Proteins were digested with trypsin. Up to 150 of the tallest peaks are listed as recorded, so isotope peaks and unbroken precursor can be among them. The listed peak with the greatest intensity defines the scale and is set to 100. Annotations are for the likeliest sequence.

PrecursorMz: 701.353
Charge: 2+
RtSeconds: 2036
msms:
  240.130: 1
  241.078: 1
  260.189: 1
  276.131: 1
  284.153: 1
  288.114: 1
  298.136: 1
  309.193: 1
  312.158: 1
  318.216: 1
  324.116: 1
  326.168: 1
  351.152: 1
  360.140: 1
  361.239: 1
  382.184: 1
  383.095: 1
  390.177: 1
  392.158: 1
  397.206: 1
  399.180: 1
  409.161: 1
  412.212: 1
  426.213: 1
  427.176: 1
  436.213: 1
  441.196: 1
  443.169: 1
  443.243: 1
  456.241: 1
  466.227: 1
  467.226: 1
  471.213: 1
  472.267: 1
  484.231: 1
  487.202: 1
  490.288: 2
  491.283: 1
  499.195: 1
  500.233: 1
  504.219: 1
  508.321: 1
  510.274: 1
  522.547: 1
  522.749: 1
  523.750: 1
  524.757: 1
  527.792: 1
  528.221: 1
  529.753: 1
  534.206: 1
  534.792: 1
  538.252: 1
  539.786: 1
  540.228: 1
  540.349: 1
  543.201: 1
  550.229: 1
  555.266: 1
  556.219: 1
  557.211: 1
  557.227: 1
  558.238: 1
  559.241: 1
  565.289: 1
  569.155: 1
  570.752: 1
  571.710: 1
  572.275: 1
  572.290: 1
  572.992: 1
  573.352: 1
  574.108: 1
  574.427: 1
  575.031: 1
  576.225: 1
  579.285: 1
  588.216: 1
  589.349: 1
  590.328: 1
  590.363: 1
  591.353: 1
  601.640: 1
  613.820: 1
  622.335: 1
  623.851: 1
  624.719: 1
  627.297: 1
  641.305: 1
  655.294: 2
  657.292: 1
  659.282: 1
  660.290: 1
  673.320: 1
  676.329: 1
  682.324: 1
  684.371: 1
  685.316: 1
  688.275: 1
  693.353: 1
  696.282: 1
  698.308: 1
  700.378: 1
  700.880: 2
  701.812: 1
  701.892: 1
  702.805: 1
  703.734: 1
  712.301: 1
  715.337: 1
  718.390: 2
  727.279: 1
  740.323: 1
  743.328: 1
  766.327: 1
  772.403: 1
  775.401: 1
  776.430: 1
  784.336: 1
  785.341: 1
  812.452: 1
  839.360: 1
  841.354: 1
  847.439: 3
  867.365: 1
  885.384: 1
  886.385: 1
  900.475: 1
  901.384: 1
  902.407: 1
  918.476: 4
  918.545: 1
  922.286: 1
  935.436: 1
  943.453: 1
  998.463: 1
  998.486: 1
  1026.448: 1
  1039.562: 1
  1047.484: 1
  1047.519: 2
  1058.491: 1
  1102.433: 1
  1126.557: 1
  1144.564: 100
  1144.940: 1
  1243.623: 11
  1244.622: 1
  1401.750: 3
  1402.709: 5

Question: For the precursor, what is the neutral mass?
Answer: By the relation M = (m/z − 1.00728) × 2, M is 1400.691 Da.

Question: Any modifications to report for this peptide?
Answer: Negative.

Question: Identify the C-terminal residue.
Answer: Lysine, K.

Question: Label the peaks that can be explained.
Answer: [(361.239, "y3"), (490.288, "y4"), (589.349, "y5"), (718.390, "y6"), (847.439, "y7"), (918.476, "y8"), (1047.519, "y9"), (1144.564, "y10"), (1243.623, "y11"), (622.335, "y11++"), (484.231, "b5"), (555.266, "b6"), (472.267, "y4-H2O"), (900.475, "y8-H2O"), (1126.557, "y10-H2O"), (613.820, "y11-NH3++"), (240.130, "b3-H2O"), (466.227, "b5-H2O"), (456.241, "a5"), (326.168, "internal-VPE"), (397.206, "internal-VPEA"), (487.202, "internal-EEVE"), (556.219, "internal-PEAEE"), (655.294, "internal-PEAEEV"), (557.227, "internal-PEAEE isotope"), (1244.622, "y11 isotope")]

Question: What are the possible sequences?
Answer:
1. ASVPEAEEVETLK, probability 0.99

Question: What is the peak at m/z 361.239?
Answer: The ion observed at m/z 361.239 is y3. It represents the last 3 residues (TLK), charge 1+.